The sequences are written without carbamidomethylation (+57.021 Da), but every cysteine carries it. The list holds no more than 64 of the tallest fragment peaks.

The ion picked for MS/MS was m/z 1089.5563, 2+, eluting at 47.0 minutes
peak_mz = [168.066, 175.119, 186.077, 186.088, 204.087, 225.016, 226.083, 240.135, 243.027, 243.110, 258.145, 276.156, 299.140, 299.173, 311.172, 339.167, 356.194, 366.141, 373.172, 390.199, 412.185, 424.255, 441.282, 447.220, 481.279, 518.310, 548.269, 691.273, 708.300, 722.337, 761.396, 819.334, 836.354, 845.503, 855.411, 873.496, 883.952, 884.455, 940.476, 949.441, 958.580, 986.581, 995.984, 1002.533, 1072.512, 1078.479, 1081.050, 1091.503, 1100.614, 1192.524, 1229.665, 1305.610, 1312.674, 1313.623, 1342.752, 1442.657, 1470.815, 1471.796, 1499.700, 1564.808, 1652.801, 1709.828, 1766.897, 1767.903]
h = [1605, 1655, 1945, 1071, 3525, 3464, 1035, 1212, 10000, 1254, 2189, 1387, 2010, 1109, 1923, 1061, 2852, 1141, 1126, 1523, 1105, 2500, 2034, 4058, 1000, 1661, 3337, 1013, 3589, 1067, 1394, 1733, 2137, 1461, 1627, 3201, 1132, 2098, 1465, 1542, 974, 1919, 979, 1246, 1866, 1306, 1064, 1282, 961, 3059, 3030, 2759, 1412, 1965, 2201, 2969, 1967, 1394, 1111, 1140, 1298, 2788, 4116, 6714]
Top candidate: LGQGIGPIHLNEIQCTGNEK
How sure: 0.99
Modifications: only the fixed ones
Chemical formula: C92H152N28O31S
Mass error: +3.7 ppm
Bond coverage: 15 of 19
Taxon: Homo sapiens
Precursor neutral mass: 2177.098 Da
Residues whose order the peaks leave open: L1-Q3, P7-I8, E19-K20
Assigned peaks: 186.088 (int(GQ)), 243.110 (int(GQG)), 258.145 (y2-H2O), 276.156 (y2), 299.173 (b3), 339.167 (b4-NH3), 356.194 (b4), 373.172 (y3-NH3), 390.199 (y3), 447.220 (y4), 548.269 (y5), 691.273 (y6-NH3), 708.300 (y6), 819.334 (y7-NH3), 836.354 (y7), 845.503 (a9), 855.411 (y15 2+), 873.496 (b9), 940.476 (y17 2+), 949.441 (y8), 958.580 (a10), 986.581 (b10), 995.984 (y18-NH3 2+), 1078.479 (y9), 1081.050 (parent-NH3 2+), 1100.614 (b11), 1192.524 (y10), 1229.665 (b12), 1305.610 (y11), 1342.752 (b13), 1442.657 (y12), 1470.815 (b14), 1652.801 (y14), 1709.828 (y15)

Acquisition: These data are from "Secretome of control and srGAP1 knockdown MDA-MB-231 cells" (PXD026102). Sample from Homo sapiens. Experimental condition: strain: MDA-MB-231; material: conditioned medium (secretome); health: breast cancer; time: 48 h conditioning. Cleavage enzyme: trypsin. The data come from Q Exactive HF.